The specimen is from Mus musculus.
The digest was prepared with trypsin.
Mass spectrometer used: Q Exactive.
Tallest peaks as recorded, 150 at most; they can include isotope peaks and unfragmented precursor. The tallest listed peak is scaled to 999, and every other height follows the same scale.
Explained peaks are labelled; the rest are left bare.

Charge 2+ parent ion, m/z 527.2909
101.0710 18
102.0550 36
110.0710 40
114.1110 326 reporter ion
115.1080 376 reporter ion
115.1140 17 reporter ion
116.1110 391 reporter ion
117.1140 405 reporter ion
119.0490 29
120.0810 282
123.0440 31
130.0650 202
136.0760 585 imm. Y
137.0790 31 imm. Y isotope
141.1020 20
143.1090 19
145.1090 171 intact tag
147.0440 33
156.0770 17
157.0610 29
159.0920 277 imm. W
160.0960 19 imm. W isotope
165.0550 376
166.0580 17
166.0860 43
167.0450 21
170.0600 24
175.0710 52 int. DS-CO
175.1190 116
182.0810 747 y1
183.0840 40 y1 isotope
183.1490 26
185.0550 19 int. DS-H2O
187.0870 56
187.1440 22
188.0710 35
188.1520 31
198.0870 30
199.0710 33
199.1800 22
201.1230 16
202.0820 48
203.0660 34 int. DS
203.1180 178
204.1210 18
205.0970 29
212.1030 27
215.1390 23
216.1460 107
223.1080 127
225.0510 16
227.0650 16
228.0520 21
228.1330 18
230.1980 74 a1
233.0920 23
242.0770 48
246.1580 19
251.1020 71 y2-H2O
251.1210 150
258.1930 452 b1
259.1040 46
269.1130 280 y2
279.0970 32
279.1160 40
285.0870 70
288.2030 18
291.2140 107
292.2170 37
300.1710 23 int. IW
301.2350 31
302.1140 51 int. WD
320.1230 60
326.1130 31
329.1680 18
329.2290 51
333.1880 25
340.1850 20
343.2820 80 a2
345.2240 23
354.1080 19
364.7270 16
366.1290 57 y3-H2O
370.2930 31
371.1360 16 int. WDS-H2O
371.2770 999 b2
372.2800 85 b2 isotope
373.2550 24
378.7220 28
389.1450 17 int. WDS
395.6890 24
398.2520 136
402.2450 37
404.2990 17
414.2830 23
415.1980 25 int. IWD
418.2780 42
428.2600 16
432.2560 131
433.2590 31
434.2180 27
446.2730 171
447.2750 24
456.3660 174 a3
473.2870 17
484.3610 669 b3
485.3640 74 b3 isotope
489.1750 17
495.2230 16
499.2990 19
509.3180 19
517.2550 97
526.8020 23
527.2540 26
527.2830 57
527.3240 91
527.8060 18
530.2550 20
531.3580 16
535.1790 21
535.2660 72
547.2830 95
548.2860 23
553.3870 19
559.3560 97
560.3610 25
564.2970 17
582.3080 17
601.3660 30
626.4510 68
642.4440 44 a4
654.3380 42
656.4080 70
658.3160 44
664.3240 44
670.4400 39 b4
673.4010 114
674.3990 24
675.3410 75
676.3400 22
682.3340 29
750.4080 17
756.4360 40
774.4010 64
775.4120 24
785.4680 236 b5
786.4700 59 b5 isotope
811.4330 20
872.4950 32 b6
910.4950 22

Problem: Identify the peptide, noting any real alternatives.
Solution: (+144.10)-LIIWDSY, probability 98%